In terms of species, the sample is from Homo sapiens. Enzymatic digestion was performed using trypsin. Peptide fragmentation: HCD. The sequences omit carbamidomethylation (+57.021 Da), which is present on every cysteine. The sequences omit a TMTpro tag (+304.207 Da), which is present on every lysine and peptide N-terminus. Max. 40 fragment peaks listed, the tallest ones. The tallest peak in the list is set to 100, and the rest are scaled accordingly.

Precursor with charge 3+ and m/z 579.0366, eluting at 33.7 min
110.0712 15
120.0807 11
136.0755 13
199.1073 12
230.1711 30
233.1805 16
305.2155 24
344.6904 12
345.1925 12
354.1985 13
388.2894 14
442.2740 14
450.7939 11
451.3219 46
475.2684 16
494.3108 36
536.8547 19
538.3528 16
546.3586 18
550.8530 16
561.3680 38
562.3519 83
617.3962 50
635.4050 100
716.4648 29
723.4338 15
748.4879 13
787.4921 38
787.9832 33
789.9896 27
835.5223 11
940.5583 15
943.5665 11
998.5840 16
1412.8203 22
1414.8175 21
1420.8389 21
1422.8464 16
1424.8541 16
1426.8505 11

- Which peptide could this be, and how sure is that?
  * KYSLPSK (confident, 99%)

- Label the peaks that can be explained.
  451.3219 is y1, 538.3528 is y2, 635.4050 is y3, 748.4879 is y4, 835.5223 is y5, 998.5840 is y6, 450.7939 is b2++, 494.3108 is b3++, 550.8530 is b4++, 617.3962 is y3-H2O, 136.0755 is imm. Y, 305.2155 is tag ion

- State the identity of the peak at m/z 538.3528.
  m/z: 538.3528 | Ion: y2 | Description: the last 2 residues (SK), charge 1+

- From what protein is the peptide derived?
  Tyrosine-protein kinase BAZ1B (BAZ1B, Q9UIG0), residues 281 to 287.

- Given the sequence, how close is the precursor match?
  With a calculated m/z of 579.0360, the error comes to +1.1 ppm.